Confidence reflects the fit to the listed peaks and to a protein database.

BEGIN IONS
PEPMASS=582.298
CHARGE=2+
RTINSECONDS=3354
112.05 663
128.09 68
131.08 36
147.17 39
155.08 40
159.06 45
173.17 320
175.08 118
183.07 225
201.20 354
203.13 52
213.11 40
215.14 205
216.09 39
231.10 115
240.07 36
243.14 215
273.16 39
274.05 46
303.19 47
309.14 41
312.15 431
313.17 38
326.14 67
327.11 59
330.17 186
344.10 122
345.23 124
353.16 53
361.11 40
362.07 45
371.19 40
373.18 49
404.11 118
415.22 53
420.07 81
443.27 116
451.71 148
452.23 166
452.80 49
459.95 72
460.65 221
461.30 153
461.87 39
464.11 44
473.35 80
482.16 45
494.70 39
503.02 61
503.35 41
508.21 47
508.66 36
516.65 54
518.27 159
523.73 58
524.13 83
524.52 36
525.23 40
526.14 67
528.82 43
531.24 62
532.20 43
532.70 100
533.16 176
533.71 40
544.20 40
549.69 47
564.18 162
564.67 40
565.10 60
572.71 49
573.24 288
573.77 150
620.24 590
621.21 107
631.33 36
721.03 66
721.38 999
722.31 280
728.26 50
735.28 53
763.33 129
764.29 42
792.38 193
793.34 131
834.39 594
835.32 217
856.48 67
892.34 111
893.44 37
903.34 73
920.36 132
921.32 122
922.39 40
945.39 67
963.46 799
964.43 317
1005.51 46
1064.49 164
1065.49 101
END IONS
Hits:
  VTELTSETQR (99%)
Modified residues: none
Elemental formula: C47H82N14O20
Calculated monoisotopic mass: 1162.5830 Da
Intensity explained: 54%
Backbone bonds with an ion: 9 of 9
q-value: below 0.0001
Source protein: Piwi-like protein 4 (Piwil4, Q8CGT6)
Protein positions: 167-176
Organism: Mus musculus
Observed mass: 1162.581 Da
Residues whose order the peaks leave open: none
Marked peaks: 173.17 [a2] | 175.08 [y1] | 183.07 [b2-H2O] | 201.20 [b2] | 303.19 [y2] | 312.15 [b3-H2O] | 330.17 [b3] | 361.11 [y6²⁺] | 404.11 [y3] | 415.22 [a4] | 443.27 [b4] | 473.35 [y8-H2O²⁺] | 532.70 [y9²⁺] | 533.16 [y4] | 544.20 [b5] | 573.24 [precursor-H2O²⁺] | 620.24 [y5] | 621.21 [y5+i] | 631.33 [b6] | 721.38 [y6] | 722.31 [y6+i] | 834.39 [y7] | 835.32 [y7+i] | 945.39 [y8-H2O] | 963.46 [y8] | 964.43 [y8+i] | 1064.49 [y9] | 1065.49 [y9+i]

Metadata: Sample source (organism): Mus musculus. Cleavage enzyme: trypsin. Acquisition details: instrument Orbitrap Fusion Lumos, fragmentation HCD. Low-resolution MS/MS; allow 0.5 m/z on fragment masses.